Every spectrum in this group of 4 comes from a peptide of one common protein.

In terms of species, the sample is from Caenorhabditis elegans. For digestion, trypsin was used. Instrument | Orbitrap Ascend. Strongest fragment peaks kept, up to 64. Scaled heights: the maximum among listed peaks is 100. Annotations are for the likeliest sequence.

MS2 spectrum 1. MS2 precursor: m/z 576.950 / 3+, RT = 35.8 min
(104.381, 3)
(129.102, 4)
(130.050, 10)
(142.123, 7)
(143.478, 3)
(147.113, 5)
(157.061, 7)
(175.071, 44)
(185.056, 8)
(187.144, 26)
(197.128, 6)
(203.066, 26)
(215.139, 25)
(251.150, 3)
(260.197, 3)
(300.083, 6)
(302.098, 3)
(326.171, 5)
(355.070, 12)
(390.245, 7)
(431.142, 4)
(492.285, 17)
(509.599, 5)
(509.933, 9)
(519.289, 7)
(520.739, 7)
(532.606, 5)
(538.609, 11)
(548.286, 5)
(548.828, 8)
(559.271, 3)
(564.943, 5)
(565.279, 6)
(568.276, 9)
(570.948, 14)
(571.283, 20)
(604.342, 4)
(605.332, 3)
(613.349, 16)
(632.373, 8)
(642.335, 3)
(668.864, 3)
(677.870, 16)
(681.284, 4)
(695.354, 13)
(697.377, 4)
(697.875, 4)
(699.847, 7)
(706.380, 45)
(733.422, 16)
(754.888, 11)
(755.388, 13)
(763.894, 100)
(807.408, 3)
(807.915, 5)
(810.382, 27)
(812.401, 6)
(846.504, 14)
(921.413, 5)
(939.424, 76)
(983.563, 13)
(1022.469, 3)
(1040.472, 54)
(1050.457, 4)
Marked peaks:
y1-18: 129.102
y1: 147.113
a2: 175.071
b2-18: 185.056
int(LT-28): 187.144
int(LT-18): 197.128
b2: 203.066
int(LT): 215.139
int(IH): 251.150
b3-18: 300.083
int(N[Deamidated]GE): 302.098
y3: 390.245
int(N[Deamidated]GEE): 431.142
y8^2: 492.285
y13^3: 509.599
y13^3+i: 509.933
y4: 519.289
y14^3: 538.609
y9^2: 548.828
precursor-18^3: 570.948
precursor-18^3+i: 571.283
y10-18^2: 604.342
y10^2: 613.349
y5: 632.373
y11-18^2: 668.864
y11^2: 677.870
y12-18^2: 697.377
y12-18^2+i: 697.875
y12^2: 706.380
y6: 733.422
y13-18^2: 754.888
y13-17^2: 755.388
y13^2: 763.894
y14^2: 807.408
y14^2+i: 807.915
y7: 846.504
y8: 983.563
Candidate: DSN[Deamidated]GEEIHLTLESRK
Confidence: near certain, 99%
Runners-up: n/a

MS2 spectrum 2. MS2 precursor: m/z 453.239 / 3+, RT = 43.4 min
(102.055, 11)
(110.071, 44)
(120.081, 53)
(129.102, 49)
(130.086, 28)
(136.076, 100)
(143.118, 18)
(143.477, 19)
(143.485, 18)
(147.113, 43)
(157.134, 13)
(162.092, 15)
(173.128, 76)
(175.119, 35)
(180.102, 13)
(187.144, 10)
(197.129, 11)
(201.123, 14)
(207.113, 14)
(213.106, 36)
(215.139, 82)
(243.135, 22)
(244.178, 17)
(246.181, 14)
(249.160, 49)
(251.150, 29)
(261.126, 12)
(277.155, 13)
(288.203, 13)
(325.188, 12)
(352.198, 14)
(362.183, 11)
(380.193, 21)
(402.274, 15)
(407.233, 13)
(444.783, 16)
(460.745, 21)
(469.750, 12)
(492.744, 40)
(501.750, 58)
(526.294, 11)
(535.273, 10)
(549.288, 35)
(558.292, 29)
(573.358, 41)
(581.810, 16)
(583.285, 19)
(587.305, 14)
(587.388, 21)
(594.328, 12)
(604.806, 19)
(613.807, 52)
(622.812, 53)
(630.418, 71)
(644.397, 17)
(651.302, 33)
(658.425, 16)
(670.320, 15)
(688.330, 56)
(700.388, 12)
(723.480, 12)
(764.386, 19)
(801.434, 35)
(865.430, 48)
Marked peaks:
imm E: 102.055
imm H: 110.071
y1-18: 129.102
y1-17: 130.086
y1: 147.113
a2: 215.139
b2: 243.135
int(IHT): 352.198
int(EIH-18): 362.183
int(EIH): 380.193
y3: 407.233
y8-64^2: 469.750
y8-18^2: 492.744
y8^2: 501.750
y9-64^2: 526.294
y9-18^2: 549.288
y9^2: 558.292
y5-64: 587.305
b5: 594.328
y10-18^2: 613.807
y10^2: 622.812
y5: 651.302
y6-64: 700.388
y6: 764.386
y7-64: 801.434
y7: 865.430
Candidate: LEIHTIEDM[Oxidation]IK
Confidence: near certain, 99%
Runners-up: n/a

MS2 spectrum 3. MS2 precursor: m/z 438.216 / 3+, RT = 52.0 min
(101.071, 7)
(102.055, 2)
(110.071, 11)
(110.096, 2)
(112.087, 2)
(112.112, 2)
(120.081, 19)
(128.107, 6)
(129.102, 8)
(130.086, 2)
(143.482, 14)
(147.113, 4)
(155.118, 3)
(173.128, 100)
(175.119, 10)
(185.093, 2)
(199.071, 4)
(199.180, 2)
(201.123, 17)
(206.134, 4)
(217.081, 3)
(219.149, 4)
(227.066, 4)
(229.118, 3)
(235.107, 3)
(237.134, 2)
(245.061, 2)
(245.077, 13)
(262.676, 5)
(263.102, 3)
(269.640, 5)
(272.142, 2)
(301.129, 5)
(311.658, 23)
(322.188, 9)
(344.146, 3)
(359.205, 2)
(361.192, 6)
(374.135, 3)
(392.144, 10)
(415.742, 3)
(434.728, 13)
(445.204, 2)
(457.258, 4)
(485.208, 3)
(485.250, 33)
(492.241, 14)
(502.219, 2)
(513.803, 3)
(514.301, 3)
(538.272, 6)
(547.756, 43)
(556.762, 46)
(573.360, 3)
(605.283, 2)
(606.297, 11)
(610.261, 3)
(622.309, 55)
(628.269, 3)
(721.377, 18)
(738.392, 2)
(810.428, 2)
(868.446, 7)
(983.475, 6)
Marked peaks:
imm E: 102.055
imm H: 110.071
imm R-17: 112.087
imm F: 120.081
a2: 173.128
y1: 175.119
b2: 201.123
int(ED-28): 217.081
int(ED-18): 227.066
int(VE): 229.118
int(DF-28): 235.107
int(VH): 237.134
int(ED): 245.077
int(DF): 263.102
int(HY): 301.129
y4^2: 311.658
y2: 322.188
int(VED): 344.146
y5^2: 361.192
int(EDF-18): 374.135
int(EDF): 392.144
y6^2: 434.728
y3: 485.250
y7^2: 492.241
y8-18^2: 547.756
y8^2: 556.762
y4-17: 605.283
y9^2: 606.297
y4: 622.309
y5: 721.377
y6: 868.446
y7: 983.475
Candidate: TVEDFVHYFR
Confidence: near certain, 99%
Runners-up: n/a

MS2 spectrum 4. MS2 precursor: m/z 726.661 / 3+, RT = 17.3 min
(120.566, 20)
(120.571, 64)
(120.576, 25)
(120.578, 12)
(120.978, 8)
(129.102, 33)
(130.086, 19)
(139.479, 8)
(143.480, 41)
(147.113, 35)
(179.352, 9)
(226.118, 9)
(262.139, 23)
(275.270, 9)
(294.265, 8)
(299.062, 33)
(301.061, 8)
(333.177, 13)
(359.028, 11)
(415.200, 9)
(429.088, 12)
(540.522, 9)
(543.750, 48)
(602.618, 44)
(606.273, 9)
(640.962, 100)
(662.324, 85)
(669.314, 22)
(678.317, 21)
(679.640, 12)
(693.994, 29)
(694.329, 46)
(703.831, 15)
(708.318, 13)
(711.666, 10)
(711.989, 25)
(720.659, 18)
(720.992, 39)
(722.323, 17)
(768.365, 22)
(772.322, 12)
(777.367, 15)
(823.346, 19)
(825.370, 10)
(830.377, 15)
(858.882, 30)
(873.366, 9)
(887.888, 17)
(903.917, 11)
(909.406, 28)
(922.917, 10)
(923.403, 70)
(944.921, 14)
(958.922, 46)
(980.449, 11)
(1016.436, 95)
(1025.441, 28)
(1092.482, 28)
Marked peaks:
y1-18: 129.102
y1-17: 130.086
y1: 147.113
y2: 262.139
y3: 333.177
b10^2: 543.750
y17^3: 640.962
b13-18^2: 669.314
b13^2: 678.317
y13^2: 703.831
precursor-18^3: 720.659
precursor-17^3: 720.992
b7: 772.322
b15^2: 777.367
y7: 823.346
y15^2: 825.370
b16^2: 858.882
b8: 873.366
b17^2: 923.403
b18^2: 958.922
b19^2: 1016.436
y10: 1092.482
Candidate: AADDRNETGRPATPTM[Dioxidation]EADK
Confidence: very likely, 90%
Runners-up: n/a

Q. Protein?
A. Condensin complex subunit dpy-26 (dpy-26, G5EGE9).

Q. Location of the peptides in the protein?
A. LEIHTIEDMIK (79-89), DSNGEEIHLTLESRK (134-148), TVEDFVHYFR (786-795), AADDRNETGRPATPTMEADK (1048-1067).

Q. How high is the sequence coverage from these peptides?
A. In residues: 56 of 1263, or 4%.